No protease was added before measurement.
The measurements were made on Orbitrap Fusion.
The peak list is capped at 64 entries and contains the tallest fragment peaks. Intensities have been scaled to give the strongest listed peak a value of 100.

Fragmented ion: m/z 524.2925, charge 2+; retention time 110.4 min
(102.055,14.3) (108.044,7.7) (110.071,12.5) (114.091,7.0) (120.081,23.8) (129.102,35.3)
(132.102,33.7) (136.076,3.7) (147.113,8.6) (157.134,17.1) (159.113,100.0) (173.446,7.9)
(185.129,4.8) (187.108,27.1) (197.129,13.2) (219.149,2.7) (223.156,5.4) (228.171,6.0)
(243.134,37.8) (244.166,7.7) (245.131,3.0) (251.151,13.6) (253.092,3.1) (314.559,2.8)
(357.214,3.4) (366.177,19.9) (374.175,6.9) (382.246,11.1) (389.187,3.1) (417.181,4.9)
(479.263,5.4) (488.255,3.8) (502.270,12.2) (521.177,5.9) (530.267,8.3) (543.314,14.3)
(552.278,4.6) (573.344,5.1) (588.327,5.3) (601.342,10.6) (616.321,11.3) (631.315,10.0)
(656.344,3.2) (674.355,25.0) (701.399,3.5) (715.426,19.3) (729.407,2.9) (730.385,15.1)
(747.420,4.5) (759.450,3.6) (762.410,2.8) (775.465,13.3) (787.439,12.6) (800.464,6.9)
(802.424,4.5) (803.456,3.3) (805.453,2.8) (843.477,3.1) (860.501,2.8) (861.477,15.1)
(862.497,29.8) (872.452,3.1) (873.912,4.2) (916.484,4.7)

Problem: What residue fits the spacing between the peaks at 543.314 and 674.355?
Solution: Measured gap 131.041 versus residue mass 131.040: a match to methionine (M).

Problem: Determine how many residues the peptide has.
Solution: 9 amino acid residues.

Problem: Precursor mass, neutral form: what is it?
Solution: 1046.570 Da; that is (m/z − 1.00728) times 2.

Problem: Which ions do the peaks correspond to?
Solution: y1 +L (132.102), y6 (762.410), y7 +V (861.477), b2 +SV (187.108), b5 +VKE (543.314), b6 +M (674.355), b7 +L (787.439), b8 +E (916.484), y1-H2O (114.091), y2-H2O (243.134), b6-H2O (656.344), a2 (159.113), a7 (759.450), internal VKE (357.214), internal EML (374.175), internal KEM (389.187), internal VKEM (488.255), internal KEML (502.270), Imm-E (102.055)

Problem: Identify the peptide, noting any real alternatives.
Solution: SVVKEMLEL
How sure: very high

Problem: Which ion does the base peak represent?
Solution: m/z 159.113 is due to a2, that is, the first 2 residues (SV), charge 1+, minus CO.